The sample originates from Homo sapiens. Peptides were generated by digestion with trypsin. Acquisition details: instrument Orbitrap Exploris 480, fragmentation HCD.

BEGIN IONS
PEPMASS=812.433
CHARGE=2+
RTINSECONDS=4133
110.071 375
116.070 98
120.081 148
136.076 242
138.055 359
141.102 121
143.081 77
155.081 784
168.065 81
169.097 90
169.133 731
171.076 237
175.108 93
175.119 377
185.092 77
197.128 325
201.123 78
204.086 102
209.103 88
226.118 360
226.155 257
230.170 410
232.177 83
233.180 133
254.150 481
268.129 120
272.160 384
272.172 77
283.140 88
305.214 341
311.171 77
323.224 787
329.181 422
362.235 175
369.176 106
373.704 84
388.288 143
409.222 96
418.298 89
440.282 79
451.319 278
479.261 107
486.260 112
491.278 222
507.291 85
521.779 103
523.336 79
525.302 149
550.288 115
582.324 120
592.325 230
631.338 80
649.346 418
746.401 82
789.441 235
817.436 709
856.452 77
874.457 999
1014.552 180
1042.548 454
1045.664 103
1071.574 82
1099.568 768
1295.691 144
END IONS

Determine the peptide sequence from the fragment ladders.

Charge 2+ and m/z 812.433 put the neutral mass of the precursor at 1622.851 Da.

y ladder as read from the C-terminus, with water plus a proton (19.018) as the base:
y ion 175.108: +156.090 = a gap (could be R, or G + V, in either order)
y ion 272.160: +97.052 = P
y ion 329.181: +57.021 = G
y ion 525.302: +196.121 = a gap (could be P + V, in either order)
y ion 582.324: +57.022 = G
From the final y ion to the full peptide (MH+): 1041.53 = a stretch that the mass alone does not identify

Reading from the N-terminal end, the b series starts at a proton (1.007):
b1 362.235: +361.228 = G with the terminal +304.21
b2 491.278: +129.043 = E
b3 592.325: +101.047 = T
b4 649.346: +57.021 = G
b5 746.401: +97.055 = P
b6 817.436: +71.035 = A
b7 874.457: +57.021 = G
b9 1042.548: +168.091 = a gap (could be A + P, in either order)
b10 1099.568: +57.020 = G
b12 1295.691: +196.123 = a gap (could be P + V, in either order)

The steps fix (tmtpro)-GETGPAG{168.091}G{196.123}GP{156.090}, where a mass stands for residues that they leave open.

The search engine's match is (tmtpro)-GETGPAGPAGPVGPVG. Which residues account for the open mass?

168.091 Da is PA, whose residues add up to 168.090.
196.123 Da is PV, whose residues add up to 196.121.
156.090 Da is VG, whose residues add up to 156.090.
The peptide's calculated mass is 1622.859 Da.

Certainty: secure
Annotation: 175.108 -> y(2) | 272.160 -> y(3) | 329.181 -> y(4) | 525.302 -> y(6) | 582.324 -> y(7) | 362.235 -> b(1) | 491.278 -> b(2) | 592.325 -> b(3) | 649.346 -> b(4) | 746.401 -> b(5) | 817.436 -> b(6) | 874.457 -> b(7) | 1042.548 -> b(9) | 1099.568 -> b(10) | 1295.691 -> b(12) | 254.150 -> y(3)-H2O | 311.171 -> y(4)-H2O | 631.338 -> b(4)-H2O | 856.452 -> b(7)-H2O | 789.441 -> a(6) | 1014.552 -> a(9) | 1071.574 -> a(10) | 226.118 -> internal GPA | 283.140 -> internal GPAG | 479.261 -> internal PAGPVG | 305.214 -> intact tag